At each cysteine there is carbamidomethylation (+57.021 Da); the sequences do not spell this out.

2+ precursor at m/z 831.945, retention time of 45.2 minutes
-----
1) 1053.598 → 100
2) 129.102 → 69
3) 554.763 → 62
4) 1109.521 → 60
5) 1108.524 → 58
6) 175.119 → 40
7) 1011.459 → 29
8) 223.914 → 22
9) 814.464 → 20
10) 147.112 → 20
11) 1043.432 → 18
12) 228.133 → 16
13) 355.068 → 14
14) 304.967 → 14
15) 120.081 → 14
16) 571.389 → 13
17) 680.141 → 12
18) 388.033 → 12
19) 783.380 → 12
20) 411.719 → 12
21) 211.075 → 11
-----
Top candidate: VQSGTHPAAQDVLALR (prob. 90%)
Modifications: none
Molecular formula: C71H119N23O23
Theoretical neutral mass: 1661.8849 Da
Intensity explained: 30%
Backbone bonds with an ion: 5 of 15
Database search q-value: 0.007
Species: Mus musculus
Assignments: 175.12 y1, 228.13 b2, 571.39 y5, 814.46 y7, 1053.60 y10

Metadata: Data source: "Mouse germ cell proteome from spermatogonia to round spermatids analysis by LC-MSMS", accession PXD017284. Sample species: Mus musculus. The peptides come from proteins digested with trypsin. These are HCD spectra acquired on Q Exactive HF.